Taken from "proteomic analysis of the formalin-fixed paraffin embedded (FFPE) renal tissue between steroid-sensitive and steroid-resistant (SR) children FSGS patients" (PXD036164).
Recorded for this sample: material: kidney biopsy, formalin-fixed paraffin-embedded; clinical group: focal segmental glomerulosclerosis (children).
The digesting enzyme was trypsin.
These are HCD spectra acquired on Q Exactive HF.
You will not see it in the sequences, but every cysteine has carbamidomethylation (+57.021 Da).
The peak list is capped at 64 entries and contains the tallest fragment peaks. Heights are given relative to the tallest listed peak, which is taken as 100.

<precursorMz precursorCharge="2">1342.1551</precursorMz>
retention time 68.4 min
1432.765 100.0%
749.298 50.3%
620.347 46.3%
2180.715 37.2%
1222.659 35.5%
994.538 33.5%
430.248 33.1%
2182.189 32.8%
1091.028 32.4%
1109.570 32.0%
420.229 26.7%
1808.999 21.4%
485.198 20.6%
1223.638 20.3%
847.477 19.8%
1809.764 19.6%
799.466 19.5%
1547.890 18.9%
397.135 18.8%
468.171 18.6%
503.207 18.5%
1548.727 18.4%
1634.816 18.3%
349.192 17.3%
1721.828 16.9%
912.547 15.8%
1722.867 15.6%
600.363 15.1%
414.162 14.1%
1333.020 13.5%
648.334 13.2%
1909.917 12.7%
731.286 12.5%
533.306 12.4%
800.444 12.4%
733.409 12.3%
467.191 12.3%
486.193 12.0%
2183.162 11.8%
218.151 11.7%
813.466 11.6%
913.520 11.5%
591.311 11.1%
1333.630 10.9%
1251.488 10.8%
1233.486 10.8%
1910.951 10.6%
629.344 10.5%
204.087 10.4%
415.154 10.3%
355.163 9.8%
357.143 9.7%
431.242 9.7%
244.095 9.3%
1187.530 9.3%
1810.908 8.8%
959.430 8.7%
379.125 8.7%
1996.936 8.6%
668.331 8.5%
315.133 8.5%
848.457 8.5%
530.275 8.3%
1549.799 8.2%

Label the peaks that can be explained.
y(2) at 218.151; b(2) at 244.095; y(3) at 349.192; b(4)-18 at 414.162; b(4)-17 at 415.154; y(4) at 420.229; b(5)-18 at 485.198; b(5)-17 at 486.193; b(5) at 503.207; y(5) at 533.306; y(6) at 620.347; y(8) at 847.477; y(9) at 994.538; y(21)^2+ at 1091.028; y(10) at 1109.570; y(11) at 1222.659; b(13)-18 at 1233.486; b(13) at 1251.488; parent-17^2+ at 1333.630; y(13) at 1432.765; y(15) at 1634.816

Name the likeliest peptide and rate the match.
QDSTAPSSTSSSDPILDFNISLAMAK
Posterior probability: 99%

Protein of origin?
Na(+)/H(+) exchange regulatory cofactor NHE-RF1 (NHERF1, O14745), residues 306 to 331.

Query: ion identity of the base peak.
That peak, m/z 1432.765, is y(13): the last 13 residues (PILDFNISLAMAK), charge 1+.